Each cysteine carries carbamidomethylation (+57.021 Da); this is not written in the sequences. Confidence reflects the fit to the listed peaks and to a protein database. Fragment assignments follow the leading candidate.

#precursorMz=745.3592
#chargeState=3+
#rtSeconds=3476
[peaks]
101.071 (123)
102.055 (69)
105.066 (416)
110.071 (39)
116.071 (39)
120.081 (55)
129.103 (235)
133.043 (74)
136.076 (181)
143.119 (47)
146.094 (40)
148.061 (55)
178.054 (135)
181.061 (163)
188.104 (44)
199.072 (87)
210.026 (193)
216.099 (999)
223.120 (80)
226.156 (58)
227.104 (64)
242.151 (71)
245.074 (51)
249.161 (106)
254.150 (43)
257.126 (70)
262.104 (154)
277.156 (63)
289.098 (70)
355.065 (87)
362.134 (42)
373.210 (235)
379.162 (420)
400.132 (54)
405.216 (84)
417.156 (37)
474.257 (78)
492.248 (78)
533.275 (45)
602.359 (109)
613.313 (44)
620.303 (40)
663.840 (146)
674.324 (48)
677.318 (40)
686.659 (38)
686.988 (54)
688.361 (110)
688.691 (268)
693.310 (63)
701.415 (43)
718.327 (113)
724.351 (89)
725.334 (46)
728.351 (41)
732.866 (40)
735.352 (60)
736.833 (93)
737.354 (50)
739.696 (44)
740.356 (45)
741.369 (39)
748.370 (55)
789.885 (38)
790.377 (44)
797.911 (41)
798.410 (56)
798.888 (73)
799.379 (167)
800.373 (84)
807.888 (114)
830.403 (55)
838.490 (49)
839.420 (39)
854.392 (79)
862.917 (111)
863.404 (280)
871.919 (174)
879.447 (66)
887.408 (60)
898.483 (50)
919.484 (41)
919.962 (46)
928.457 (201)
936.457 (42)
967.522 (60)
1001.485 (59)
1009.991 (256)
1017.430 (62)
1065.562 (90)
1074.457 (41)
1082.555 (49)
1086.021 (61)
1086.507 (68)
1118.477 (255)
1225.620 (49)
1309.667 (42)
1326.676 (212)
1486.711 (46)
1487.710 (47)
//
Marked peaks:
immonium Q	101.071
immonium E	102.055
immonium H	110.071
immonium F	120.081
immonium C(cam)	133.043
immonium Y	136.076
y1	148.061
a2	188.104
b2-NH3	199.072
b2	216.099
LQ internal	242.151
y2-NH3	245.074
YL-CO internal	249.161
QQ internal	257.126
y2	262.104
YL internal	277.156
QC internal	289.098
b3-NH3	362.134
b3	379.162
QYL internal	405.216
QQC internal	417.156
y4	474.257
b4	492.248
QYLQ internal	533.275
y5	602.359
b5	620.303
y11²⁺	663.840
y6	701.415
PFDEHV internal	725.334
y12-NH3²⁺	735.352
b6	748.370
y13-H2O²⁺	798.888
y13-NH3²⁺	799.379
y13²⁺	807.888
y7	838.490
y14-H2O²⁺	862.917
y14-NH3²⁺	863.404
y14²⁺	871.919
y15²⁺	928.457
y8	967.522
y16-NH3²⁺	1001.485
y16²⁺	1009.991
y9	1082.555
y11	1326.676
y12	1486.711
y12+i	1487.710
Proposed peptide: SQYLQQCPFDEHVKLVNE
Confidence: firm
Mods: only the fixed ones; Elemental formula: C98H148N26O32S; Calculated monoisotopic mass: 2233.0474 Da; Protein: Albumin (ALB, P02769); Organism: Bos taurus; Stretches of unproven order: S1-Q2, P8-F9, L15-V16

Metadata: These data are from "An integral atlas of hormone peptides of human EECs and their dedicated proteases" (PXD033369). Sample: Homo sapiens. Recorded for this sample: genotype: wild type. The peptides under study were measured in the absence of a protease digestion step. The measurements were made on Orbitrap Exploris 480.